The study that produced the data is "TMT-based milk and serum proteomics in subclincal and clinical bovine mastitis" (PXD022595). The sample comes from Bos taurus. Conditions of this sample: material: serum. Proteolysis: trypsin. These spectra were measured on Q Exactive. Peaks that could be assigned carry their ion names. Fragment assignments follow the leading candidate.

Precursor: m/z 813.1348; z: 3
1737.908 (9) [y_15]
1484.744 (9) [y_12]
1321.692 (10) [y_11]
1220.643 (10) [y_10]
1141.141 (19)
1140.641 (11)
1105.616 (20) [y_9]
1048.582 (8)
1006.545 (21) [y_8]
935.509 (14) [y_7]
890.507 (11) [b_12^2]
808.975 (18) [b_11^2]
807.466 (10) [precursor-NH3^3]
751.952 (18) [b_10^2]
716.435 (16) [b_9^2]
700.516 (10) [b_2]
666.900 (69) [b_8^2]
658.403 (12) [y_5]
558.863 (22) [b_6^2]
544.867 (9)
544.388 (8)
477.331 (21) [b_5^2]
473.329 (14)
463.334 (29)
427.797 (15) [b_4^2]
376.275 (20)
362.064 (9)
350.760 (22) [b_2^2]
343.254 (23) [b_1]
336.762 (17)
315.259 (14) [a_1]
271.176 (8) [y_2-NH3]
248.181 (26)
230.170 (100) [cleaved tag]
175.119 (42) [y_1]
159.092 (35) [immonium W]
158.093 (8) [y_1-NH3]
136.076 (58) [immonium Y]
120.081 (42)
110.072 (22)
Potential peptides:
1. (tmt)-LK(tmt)PGVYTDVANYLAWIR, confident
Modifications: a TMT 6/10/11-plex tag on the N-terminus and a TMT 6/10/11-plex tag on K2
Calculated monoisotopic mass: 2436.3935 Da
Error: -4.5 ppm
Share of listed intensity explained: 73%
Cleavages seen: 12 of 16
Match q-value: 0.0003
From protein: Coagulation factor XII (F12, P98140)
Location: 591-607
Organism: Bos taurus
Precursor neutral mass: 2436.383 Da
Order not fixed by the main ion series: P3-G4, L13-I16